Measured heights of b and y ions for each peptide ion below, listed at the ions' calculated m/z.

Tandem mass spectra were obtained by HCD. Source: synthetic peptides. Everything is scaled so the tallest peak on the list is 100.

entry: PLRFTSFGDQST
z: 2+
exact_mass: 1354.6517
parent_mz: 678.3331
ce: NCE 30
peaks:
- [120.066, 43, "y1"]
- [207.098, 49, "y2"]
- [211.144, 7, "b2"]
- [335.156, 8, "y3"]
- [351.700, 4, "b6++"]
- [367.245, 23, "b3"]
- [425.235, 6, "b7++"]
- [450.183, 1, "y4"]
- [453.745, 7, "b8++"]
- [507.205, 3, "y5"]
- [511.259, 90, "b9++"]
- [514.314, 7, "b4"]
- [575.288, 50, "b10++"]
- [615.361, 27, "b5"]
- [618.804, 32, "b11++"]
- [654.273, 4, "y6"]
- [702.393, 28, "b6"]
- [741.305, 2, "y7"]
- [849.462, 50, "b7"]
- [906.483, 38, "b8"]
- [1021.510, 100, "b9"]
- [1145.522, 8, "y10"]
- [1149.569, 45, "b10"]
- [1236.601, 7, "b11"]
- [1258.606, 3, "y11"]

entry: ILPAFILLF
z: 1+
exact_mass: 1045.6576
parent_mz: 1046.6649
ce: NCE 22
peaks:
- [395.265, 2, "b4"]
- [505.338, 1, "y4"]
- [542.334, 42, "b5"]
- [652.407, 3, "y5"]
- [655.418, 94, "b6"]
- [768.502, 100, "b7"]
- [820.497, 31, "y7"]
- [881.586, 61, "b8"]

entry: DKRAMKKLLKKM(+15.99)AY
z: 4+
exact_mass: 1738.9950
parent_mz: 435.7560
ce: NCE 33
peaks:
- [182.081, 100, "y1"]
- [200.619, 3, "b3++"]
- [236.137, 2, "b4++"]
- [244.129, 1, "b2"]
- [253.118, 13, "y2"]
- [286.837, 5, "b7+++"]
- [301.658, 2, "b5++"]
- [324.532, 11, "b8+++"]
- [328.675, 4, "y5++"]
- [362.227, 16, "b9+++"]
- [365.705, 23, "b6++"]
- [380.239, 2, "y9+++"]
- [385.217, 5, "y6++"]
- [400.154, 4, "y3"]
- [400.230, 6, "b3"]
- [404.925, 15, "b10+++"]
- [429.753, 38, "b7++"]
- [441.760, 7, "y7++"]
- [447.623, 8, "b11+++"]
- [471.267, 3, "b4"]
- [486.295, 30, "b8++"]
- [496.635, 10, "b12+++"]
- [505.807, 8, "y8++"]
- [520.314, 27, "b13+++"]
- [528.249, 9, "y4"]
- [542.330, 5, "y13+++"]
- [542.837, 14, "b9++"]
- [569.854, 5, "y9++"]
- [602.308, 9, "b5"]
- [606.884, 7, "b10++"]
- [656.344, 9, "y5"]
- [670.932, 8, "b11++"]
- [730.403, 16, "b6"]
- [769.428, 3, "y6"]
- [858.498, 2, "b7"]
- [882.512, 2, "y7"]

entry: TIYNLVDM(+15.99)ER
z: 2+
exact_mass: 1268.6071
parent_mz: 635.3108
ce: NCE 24
peaks:
- [175.119, 3, "y1"]
- [215.139, 49, "b2"]
- [304.162, 3, "y2"]
- [378.202, 11, "b3"]
- [389.692, 1, "y6++"]
- [446.713, 1, "y7++"]
- [451.197, 6, "y3"]
- [492.245, 8, "b4"]
- [528.245, 39, "y8++"]
- [566.224, 35, "y4"]
- [584.787, 2, "y9++"]
- [605.329, 12, "b5"]
- [665.292, 59, "y5"]
- [704.398, 2, "b6"]
- [778.376, 27, "y6"]
- [892.419, 39, "y7"]
- [1055.483, 100, "y8"]

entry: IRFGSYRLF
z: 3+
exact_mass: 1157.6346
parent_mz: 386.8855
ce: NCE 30
peaks:
- [166.086, 22, "y1"]
- [270.192, 24, "b2"]
- [435.271, 45, "y3"]
- [440.743, 45, "b7++"]
- [474.282, 29, "b4"]
- [523.283, 100, "y8++"]
- [561.314, 14, "b5"]
- [598.335, 52, "y4"]
- [685.367, 30, "y5"]
- [724.378, 11, "b6"]
- [742.388, 12, "y6"]

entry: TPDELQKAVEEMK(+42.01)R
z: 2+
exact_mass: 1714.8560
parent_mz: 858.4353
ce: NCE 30
peaks:
- [175.119, 26, "y1"]
- [199.108, 5, "b2"]
- [314.135, 10, "b3"]
- [443.177, 37, "b4"]
- [476.265, 21, "y3"]
- [556.261, 23, "b5"]
- [605.308, 18, "y4"]
- [637.350, 10, "y10++"]
- [684.320, 18, "b6"]
- [701.872, 41, "y11++"]
- [734.350, 39, "y5"]
- [759.385, 34, "y12++"]
- [807.911, 45, "y13++"]
- [812.415, 10, "b7"]
- [833.419, 41, "y6"]
- [883.452, 16, "b8"]
- [904.456, 100, "y7"]
- [982.520, 7, "b9"]
- [1032.551, 94, "y8"]
- [1160.609, 48, "y9"]
- [1273.693, 27, "y10"]

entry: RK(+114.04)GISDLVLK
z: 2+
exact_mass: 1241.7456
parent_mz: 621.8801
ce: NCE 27
peaks:
- [147.113, 40, "y1"]
- [260.197, 64, "y2"]
- [359.265, 8, "y3"]
- [386.209, 2, "b6++"]
- [442.751, 38, "b7++"]
- [472.349, 25, "y4"]
- [492.285, 35, "b8++"]
- [548.827, 16, "b9++"]
- [569.352, 2, "b4"]
- [656.384, 4, "b5"]
- [771.411, 47, "b6"]
- [884.495, 40, "b7"]
- [983.563, 100, "b8"]
- [1096.647, 50, "b9"]

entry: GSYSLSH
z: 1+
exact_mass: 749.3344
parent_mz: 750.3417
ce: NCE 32
peaks:
- [156.077, 85, "y1"]
- [243.109, 100, "y2"]
- [308.124, 6, "b3"]
- [356.193, 13, "y3"]
- [395.156, 20, "b4"]
- [443.225, 23, "y4"]
- [595.272, 4, "b6"]
- [606.288, 8, "y5"]

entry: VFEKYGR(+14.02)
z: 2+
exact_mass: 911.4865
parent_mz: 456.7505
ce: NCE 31
peaks:
- [189.135, 7, "y1"]
- [246.156, 11, "y2"]
- [247.144, 23, "b2"]
- [269.161, 11, "y4++"]
- [333.682, 8, "y5++"]
- [376.187, 2, "b3"]
- [407.216, 71, "y6++"]
- [409.219, 48, "y3"]
- [537.314, 61, "y4"]
- [666.357, 100, "y5"]
- [813.425, 30, "y6"]

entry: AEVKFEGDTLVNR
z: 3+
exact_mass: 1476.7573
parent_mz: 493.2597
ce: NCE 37
peaks:
- [175.119, 28, "y1"]
- [194.619, 1, "y3++"]
- [201.087, 28, "b2"]
- [251.161, 2, "y4++"]
- [289.162, 30, "y2"]
- [300.155, 4, "b3"]
- [388.230, 100, "y3"]
- [428.250, 1, "b4"]
- [501.314, 39, "y4"]
- [575.319, 4, "b5"]
- [589.812, 4, "y10++"]
- [602.362, 25, "y5"]
- [704.361, 3, "b6"]
- [717.389, 4, "y6"]
- [761.383, 2, "b7"]
- [774.410, 14, "y7"]
- [876.410, 5, "b8"]
- [903.453, 12, "y8"]
- [977.457, 3, "b9"]
- [1050.521, 24, "y9"]